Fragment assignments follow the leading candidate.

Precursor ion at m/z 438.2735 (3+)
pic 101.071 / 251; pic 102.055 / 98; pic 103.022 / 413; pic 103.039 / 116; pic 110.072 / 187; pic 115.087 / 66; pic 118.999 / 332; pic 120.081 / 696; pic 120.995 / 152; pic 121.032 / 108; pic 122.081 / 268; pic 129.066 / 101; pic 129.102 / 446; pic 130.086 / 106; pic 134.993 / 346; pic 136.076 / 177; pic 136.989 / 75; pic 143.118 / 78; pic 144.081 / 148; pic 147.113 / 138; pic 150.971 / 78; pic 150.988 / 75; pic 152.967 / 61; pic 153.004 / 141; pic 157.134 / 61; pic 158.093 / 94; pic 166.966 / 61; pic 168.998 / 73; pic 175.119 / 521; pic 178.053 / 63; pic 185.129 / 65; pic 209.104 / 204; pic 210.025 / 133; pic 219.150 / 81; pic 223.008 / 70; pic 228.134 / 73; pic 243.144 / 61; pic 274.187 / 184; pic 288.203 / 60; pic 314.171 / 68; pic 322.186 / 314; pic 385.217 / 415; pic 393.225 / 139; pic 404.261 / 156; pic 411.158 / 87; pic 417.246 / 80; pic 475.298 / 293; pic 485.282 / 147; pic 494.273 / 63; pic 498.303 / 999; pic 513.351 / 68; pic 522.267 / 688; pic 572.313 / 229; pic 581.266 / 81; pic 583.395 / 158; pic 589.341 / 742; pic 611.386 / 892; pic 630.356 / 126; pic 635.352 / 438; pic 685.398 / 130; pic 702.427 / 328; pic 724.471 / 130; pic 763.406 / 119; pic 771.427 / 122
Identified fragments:
158.093 → y_1-NH3
175.119 → y_1
385.217 → b_3
404.261 → y_3
475.298 → y_4
498.303 → b_4
572.313 → y_5-NH3
583.395 → a_5
589.341 → y_5
611.386 → b_5
685.398 → y_6-NH3
702.427 → y_6
724.471 → b_6
Suggested sequence: RLDLILNATKR
P(correct): 99%
Runners-up: nothing close
Modified residues: none
Chemical formula: C57H105N19O16
Monoisotopic mass: 1311.7987 Da
Precursor mass error: +0.0 ppm
From protein: Glutamine-dependent NAD(+) synthetase (QNS1, P38795)
Location: 212-222
Taxon: Saccharomyces cerevisiae
Stretches of unproven order: R1-D3, T9-K10

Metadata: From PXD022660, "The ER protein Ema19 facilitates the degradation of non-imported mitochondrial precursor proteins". Species in the dataset: Chlamydomonas reinhardtii and Saccharomyces cerevisiae. Sample conditions: material: cell lysate; medium: full medium with 2% glucose; extract: GFP-Trap co-immunoprecipitation, on-bead tryptic digest. Protein digestion was performed with trypsin. Data acquired on Q Exactive HF. The peak lists were processed by MaxQuant, which moves fragments of known charge to their 1+ m/z.